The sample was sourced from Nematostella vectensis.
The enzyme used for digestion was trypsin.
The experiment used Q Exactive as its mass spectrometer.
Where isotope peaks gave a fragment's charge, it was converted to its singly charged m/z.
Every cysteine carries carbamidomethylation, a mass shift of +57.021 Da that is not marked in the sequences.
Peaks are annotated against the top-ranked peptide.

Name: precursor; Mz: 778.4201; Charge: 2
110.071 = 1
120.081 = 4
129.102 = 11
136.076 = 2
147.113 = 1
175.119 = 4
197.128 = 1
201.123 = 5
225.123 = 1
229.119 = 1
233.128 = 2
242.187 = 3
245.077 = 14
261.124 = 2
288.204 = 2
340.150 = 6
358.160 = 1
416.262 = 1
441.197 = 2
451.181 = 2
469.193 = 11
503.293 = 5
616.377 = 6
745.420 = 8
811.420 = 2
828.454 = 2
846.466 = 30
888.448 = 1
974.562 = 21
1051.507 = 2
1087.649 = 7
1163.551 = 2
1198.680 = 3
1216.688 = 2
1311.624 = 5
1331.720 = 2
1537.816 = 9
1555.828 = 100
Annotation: 175.119 y1 +R; 288.204 y2 +L; 416.262 y3 +Q; 503.293 y4 +S; 616.377 y5 +L; 745.420 y6 +E; 846.466 y7 +T; 974.562 y8 +K; 1087.649 y9 +L; 1216.688 y10 +E; 1331.720 y11 +D; 225.123 b2 +[Gln->pyro-Glu]-QL; 340.150 b3 +D; 469.193 b4 +E; 811.420 b7 +LKT; 828.454 y7-H2O; 1198.680 y10-H2O; 451.181 b4-H2O; 197.128 a2; 441.197 a4; 1555.828 p; 201.123 int LS; 229.119 int LD; 242.187 int LK; 245.077 int DE; 358.160 int LDE
Sequence: [Gln->pyro-Glu]-QLDELKTELSQLR
Probability correct: 99%
Runners-up: none close
Precursor error: +0.2 ppm
Explained intensity: 86%
From protein: Large ribosomal subunit protein uL29 (NEMVEDRAFT_v1g246818, A7SQT2)
Organism: Nematostella vectensis
Observed mass: 1554.826 Da
Order taken from the database: Q1-L2